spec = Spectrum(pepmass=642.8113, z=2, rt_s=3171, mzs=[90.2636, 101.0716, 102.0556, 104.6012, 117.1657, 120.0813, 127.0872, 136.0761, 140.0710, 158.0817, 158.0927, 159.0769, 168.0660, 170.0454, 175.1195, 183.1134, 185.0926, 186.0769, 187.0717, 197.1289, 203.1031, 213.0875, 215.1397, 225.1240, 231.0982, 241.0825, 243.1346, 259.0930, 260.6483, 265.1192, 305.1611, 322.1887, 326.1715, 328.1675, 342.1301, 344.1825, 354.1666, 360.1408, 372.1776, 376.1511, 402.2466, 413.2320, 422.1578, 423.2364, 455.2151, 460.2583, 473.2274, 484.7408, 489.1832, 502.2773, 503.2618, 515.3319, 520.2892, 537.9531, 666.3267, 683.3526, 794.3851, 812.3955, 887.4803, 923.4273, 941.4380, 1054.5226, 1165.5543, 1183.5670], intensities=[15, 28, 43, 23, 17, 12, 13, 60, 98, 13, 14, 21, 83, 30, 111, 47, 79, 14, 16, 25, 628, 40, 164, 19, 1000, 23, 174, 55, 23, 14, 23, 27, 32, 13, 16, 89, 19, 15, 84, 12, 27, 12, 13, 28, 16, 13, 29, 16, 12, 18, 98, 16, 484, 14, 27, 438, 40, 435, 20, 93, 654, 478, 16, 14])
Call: TEIEEYPTFR
Est. probability: 0.99
PTMs: none | Chemical formula: C58H85N13O20 | Precursor error: +3.6 ppm | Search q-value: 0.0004 | Source protein: O-phospho-L-seryl-tRNA:Cys-tRNA synthase (MmarC7_0486, A6VGH9) | Precursor neutral mass: 1283.608 Da
Interpreted peaks:
ion	m/z
imm. E	102.0556
imm. F	120.0813
imm. Y	136.0761
y1-NH3	158.0927
y1	175.1195
a2	203.1031
b2-H2O	213.0875
EI-CO internal	215.1397
EI-H2O internal	225.1240
b2	231.0982
EE-H2O internal	241.0825
EI internal	243.1346
EE internal	259.0930
y2-NH3	305.1611
y2	322.1887
b3-H2O	326.1715
b3	344.1825
EIE-H2O internal	354.1666
EIE internal	372.1776
EEY internal	422.1578
y3	423.2364
b4-H2O	455.2151
b4	473.2274
y4-H2O	502.2773
y4-NH3	503.2618
y4	520.2892
y5-NH3	666.3267
y5	683.3526
y6-H2O	794.3851
y6	812.3955
y7-H2O	923.4273
y7	941.4380
y8	1054.5226
y9-H2O	1165.5543
y9	1183.5670

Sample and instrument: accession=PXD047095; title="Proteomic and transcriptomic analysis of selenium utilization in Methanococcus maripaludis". Species sampled: Methanococcus maripaludis. The study asks which genes and proteins of the methanogenic archaeon Methanococcus maripaludis respond to selenium supply. Five replicate cultures grown with selenite (culture 0) were serially passaged eight times in selenium-free medium (cultures 1 to 8), and the proteome and transcriptome of selenium-adequate and selenium-depleted cells were compared. Selenium sources and putative transporter mutants were further tested with a reporter strain. Experimental condition: strain: JJ (DSM 2067); genome: CP026606; material: cells; medium: McSe medium. Proteins were subjected to digestion with trypsin. MS/MS on Q Exactive, fragmentation by HCD.